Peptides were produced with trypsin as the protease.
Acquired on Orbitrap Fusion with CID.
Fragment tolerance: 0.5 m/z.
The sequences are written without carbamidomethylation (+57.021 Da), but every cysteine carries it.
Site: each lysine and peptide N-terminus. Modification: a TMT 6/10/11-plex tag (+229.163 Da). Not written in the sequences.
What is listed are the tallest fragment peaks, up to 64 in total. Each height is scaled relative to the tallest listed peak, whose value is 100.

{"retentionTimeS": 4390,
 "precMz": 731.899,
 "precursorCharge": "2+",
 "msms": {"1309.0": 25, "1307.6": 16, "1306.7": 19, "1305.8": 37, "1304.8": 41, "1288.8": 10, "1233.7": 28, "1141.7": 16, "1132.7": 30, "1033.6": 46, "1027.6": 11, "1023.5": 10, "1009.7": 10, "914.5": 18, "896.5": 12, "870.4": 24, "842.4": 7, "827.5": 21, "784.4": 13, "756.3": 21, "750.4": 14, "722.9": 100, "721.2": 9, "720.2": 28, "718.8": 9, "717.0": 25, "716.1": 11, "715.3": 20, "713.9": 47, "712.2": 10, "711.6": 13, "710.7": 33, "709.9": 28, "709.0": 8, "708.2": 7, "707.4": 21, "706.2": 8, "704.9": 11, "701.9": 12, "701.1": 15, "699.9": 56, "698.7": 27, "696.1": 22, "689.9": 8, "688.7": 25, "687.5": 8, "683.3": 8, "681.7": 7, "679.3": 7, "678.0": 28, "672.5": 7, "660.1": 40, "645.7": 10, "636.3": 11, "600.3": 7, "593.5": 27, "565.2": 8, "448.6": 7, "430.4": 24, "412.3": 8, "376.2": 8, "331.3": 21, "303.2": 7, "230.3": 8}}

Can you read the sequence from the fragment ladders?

Precursor at m/z 731.899 and 2+, hence neutral mass 1461.783 Da.

y-ion series, C-terminus onward, starting at 19.018 (water plus a proton):
y ion 636.3: +617.3 = residues not identified by this step
y ion 707.4: +71.1 = A
y ion 870.4: +163.0 = Y
y ion 1033.6: +163.2 = Y
y ion 1132.7: +99.1 = V
From the last y ion up to MH+: 330.1 = T with the terminal +229.16

b ladder from the N-terminus, baseline proton = 1.007:
b1 331.3: +330.3 = T with the terminal +229.16
b2 430.4: +99.1 = V
b3 593.5: +163.1 = Y
b5 827.5: +234.0 = maybe A + Y, or F + S, or H + P, or M(+15.99) + S; order not shown
b6 914.5: +87.0 = S
b7 1027.6: +113.1 = L/I
b8 1141.7: +114.1 = N
b9 1288.8: +147.1 = F
MH+ minus water minus the last b ion: 156.0 = R

Result: TVYYASLNFR, 1461.782 Da (calculated). Note that the steps do not separate L from I.

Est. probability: 0.99
Matched peaks: 722.9 [parent-H2O++], 1033.6 [y8+], 1132.7 [y9+], 593.5 [b3+], 430.4 [b2+], 870.4 [y7+], 707.4 [y6+], 331.3 [b1+], 827.5 [b5+], 914.5 [b6+], 1141.7 [b8+], 896.5 [b6-H2O+], 636.3 [y5+], 1027.6 [b7+], 1009.7 [b7-H2O+], 1288.8 [b9+], 412.3 [b2-H2O+], 303.2 [a1+]